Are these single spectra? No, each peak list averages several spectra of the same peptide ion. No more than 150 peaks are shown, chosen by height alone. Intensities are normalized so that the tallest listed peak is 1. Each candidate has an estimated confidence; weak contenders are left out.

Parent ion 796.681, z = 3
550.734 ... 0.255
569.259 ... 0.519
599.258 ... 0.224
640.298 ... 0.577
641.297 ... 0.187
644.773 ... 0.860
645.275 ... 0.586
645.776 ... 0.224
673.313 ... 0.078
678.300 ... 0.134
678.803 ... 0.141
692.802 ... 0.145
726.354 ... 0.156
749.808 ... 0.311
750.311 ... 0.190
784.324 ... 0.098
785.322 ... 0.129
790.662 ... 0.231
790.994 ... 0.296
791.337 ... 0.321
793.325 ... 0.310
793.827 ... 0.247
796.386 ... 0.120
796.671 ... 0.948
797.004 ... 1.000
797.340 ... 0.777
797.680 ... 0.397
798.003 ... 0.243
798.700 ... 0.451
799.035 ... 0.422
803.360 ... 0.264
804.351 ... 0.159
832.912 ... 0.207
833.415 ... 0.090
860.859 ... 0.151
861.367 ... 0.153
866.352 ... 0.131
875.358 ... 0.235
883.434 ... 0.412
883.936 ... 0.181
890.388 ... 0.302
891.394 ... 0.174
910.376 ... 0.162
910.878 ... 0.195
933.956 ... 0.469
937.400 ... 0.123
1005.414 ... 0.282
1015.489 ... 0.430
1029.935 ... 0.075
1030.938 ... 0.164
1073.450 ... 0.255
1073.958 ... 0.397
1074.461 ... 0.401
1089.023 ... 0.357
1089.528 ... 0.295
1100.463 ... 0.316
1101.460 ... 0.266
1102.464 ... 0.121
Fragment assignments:
m/z 569.259: y5
m/z 640.298: y6
m/z 803.360: y7
m/z 890.388: y8
m/z 1005.414: y9
m/z 644.773: y11++
m/z 1029.935: y17++
m/z 1073.450: y18++
m/z 1100.463: b9
m/z 550.734: b9++
m/z 599.258: b10++
m/z 749.808: b12++
m/z 793.325: b13++
m/z 910.376: b15++
m/z 784.324: b13-H2O++
m/z 866.352: b14-NH3++
m/z 790.662: parent-H2O+++
m/z 796.671: parent+++
m/z 641.297: y6 isotope
m/z 645.275: y11++ isotope
m/z 645.776: y11++ 2nd isotope
m/z 750.311: b12++ isotope
m/z 790.994: parent-H2O+++ isotope
m/z 791.337: parent-H2O+++ 2nd isotope
m/z 793.827: b13++ isotope
m/z 797.004: parent+++ isotope
m/z 797.340: parent+++ 2nd isotope
m/z 797.680: parent+++ 3rd isotope
m/z 804.351: y7 isotope
m/z 891.394: y8 isotope
m/z 910.878: b15++ isotope
m/z 1073.958: y18++ isotope
m/z 1074.461: y18++ 2nd isotope
m/z 1101.460: b9 isotope
m/z 1102.464: b9 2nd isotope
Best match: NQSWRPDSEPWDSYAYSGSR (prob. 0.90)
PTMs: none | Formula: C104H142N30O36 | Calculated mass: 2387.0203 Da | Share of listed intensity explained: 70% | Bonds covered: 9 of 19 | Order not fixed by the main ion series: N1-Q2, W4-E9, Y16-R20

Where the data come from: Organism: Zea mays. Fragmentation type: CID.